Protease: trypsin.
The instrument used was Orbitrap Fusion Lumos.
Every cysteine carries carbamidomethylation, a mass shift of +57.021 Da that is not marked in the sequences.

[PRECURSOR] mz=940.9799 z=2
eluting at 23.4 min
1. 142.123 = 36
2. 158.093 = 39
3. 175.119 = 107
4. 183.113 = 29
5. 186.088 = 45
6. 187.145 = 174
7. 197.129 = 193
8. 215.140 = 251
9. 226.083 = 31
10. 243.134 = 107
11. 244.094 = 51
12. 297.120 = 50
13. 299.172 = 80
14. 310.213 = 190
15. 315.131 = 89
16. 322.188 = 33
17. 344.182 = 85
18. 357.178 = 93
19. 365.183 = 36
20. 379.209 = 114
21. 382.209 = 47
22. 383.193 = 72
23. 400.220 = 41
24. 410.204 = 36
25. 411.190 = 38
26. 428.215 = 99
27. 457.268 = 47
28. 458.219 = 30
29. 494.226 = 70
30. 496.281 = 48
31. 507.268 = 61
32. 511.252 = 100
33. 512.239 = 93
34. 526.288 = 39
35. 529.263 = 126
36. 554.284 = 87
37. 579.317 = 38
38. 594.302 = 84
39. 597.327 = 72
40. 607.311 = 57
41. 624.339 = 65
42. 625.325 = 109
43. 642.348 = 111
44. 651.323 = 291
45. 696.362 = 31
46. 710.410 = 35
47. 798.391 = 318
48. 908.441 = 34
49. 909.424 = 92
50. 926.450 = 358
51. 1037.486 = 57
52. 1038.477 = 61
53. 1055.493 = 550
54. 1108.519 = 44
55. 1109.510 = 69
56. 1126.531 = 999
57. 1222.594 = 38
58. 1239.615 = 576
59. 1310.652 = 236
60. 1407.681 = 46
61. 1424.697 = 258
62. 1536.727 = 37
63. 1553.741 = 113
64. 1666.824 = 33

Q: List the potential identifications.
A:
1. ITLENALAEQFGSQGFR, 99%

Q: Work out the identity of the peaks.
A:
1126.531 → y_10+
1239.615 → y_11+
1055.493 → y_9+
926.450 → y_8+
798.391 → y_7+
651.323 → y_6+
1424.697 → y_13+
215.140 → b_2+
1310.652 → y_12+
197.129 → b_2-H2O+
310.213 → b_3-H2O+
187.145 → a_2+
379.209 → y_3+
1553.741 → y_14+
642.348 → b_6+
625.325 → b_6-NH3+
243.134 → int. LE
175.119 → y_1+
428.215 → int. LENA
357.178 → int. LEN
909.424 → y_8-NH3+
315.131 → int. ENA
554.284 → b_5-NH3+
344.182 → int. TLE
594.302 → y_5+
299.172 → int. NAL
1109.510 → y_10-NH3+
624.339 → b_6-H2O+
507.268 → y_4+
1037.486 → y_9-H2O+
244.094 → int. EN
297.120 → int. ENA-H2O
457.268 → b_4+
1407.681 → y_13-NH3+
186.088 → int. NA
1108.519 → y_10-H2O+
158.093 → y_1-NH3+
1222.594 → y_11-NH3+
908.441 → y_8-H2O+
1666.824 → y_15+
322.188 → y_2+
226.083 → int. EN-H2O

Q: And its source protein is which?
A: Lipoprotein, putative (VC_2298, Q9KPR8), residues 92 to 108.

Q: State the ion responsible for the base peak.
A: The peak at m/z 1126.531 is assigned to y_10+, which represents the last 10 residues (AEQFGSQGFR), charge 1+.

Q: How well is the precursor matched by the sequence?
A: The calculated m/z is 940.9787, so the error is +1.3 ppm.

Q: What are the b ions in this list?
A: b2, b4 and b6.